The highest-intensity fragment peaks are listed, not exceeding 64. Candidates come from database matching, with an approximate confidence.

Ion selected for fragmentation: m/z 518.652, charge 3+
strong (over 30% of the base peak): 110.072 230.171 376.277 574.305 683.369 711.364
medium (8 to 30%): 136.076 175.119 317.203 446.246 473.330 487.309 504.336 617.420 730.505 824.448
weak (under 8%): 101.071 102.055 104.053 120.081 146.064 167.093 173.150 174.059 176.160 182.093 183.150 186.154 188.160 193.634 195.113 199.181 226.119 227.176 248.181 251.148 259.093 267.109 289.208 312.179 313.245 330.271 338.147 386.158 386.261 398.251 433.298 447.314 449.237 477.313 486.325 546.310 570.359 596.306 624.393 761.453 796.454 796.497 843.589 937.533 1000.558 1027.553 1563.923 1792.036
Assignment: [+229.1629]-SEAGHLLLQK[+229.1629] (0.99)
Intensity explained: 79%
Bonds covered: 8 of 9
Taxon: Homo sapiens
Precursor neutral mass: 1552.934 Da
Peak assignments: 101.071 is immonium Q, 102.055 is immonium E, 110.072 is immonium H, 199.181 is internal LL-CO, 227.176 is internal LL, 230.171 is intact tag, 289.208 is a1, 317.203 is b1, 376.277 is y1, 446.246 is b2, 486.325 is y2-H2O, 487.309 is y2-NH3, 504.336 is y2, 546.310 is a4, 574.305 is b4, 617.420 is y3, 683.369 is a5, 711.364 is b5, 730.505 is y4, 796.454 is a6, 824.448 is b6, 843.589 is y5, 937.533 is b7

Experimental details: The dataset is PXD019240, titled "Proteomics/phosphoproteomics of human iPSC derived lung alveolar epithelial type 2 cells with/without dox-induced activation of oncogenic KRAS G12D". Sample from Homo sapiens. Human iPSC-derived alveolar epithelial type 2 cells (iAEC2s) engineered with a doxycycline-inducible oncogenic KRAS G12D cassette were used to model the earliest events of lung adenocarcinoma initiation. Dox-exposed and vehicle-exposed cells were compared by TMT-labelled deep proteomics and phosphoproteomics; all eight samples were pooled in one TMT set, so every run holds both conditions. Sample details: strain: iPSC line with NKX2-1 GFP and SFTPC tdTomato reporters; material: iPSC-derived alveolar epithelial type 2 cells; genotype: doxycycline-inducible KRAS G12D in AAVS1; extract: whole proteome; tmt mix: doxycycline vs vehicle. Proteins were subjected to digestion with trypsin. MS instrument: Q Exactive HF-X. Fragment m/z values are singly charged equivalents where a charge could be assigned, and as recorded otherwise.